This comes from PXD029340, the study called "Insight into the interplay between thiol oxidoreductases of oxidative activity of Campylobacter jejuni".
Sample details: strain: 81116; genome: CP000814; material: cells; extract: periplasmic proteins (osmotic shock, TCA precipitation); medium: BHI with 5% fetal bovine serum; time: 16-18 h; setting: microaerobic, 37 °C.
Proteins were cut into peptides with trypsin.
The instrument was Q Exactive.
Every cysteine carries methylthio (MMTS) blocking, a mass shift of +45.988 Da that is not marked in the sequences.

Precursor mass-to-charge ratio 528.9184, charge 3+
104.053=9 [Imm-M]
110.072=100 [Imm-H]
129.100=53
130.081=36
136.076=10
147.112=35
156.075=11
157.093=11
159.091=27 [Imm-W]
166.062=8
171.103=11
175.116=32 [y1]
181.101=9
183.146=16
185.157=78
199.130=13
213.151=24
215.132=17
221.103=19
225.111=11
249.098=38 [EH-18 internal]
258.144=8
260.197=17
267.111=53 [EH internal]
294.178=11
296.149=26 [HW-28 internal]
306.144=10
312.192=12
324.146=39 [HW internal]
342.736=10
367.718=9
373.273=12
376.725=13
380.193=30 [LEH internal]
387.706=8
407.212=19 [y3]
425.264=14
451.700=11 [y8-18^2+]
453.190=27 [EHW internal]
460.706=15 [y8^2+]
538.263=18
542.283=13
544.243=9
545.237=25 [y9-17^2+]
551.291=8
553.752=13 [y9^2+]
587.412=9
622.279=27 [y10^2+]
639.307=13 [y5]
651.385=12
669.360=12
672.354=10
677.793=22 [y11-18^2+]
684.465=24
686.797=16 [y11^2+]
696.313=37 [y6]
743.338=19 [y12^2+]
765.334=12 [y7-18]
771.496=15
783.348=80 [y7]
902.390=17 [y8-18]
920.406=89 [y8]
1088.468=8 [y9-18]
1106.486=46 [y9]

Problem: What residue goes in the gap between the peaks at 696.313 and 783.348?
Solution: The step is 87.035; serine (S) has residue mass 87.032 and matches it.

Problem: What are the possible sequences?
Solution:
1) VLEHWHSGTMTMR | 0.99

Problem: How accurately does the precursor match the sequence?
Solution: Referenced to the computed m/z of 528.9185, the error is -0.2 ppm.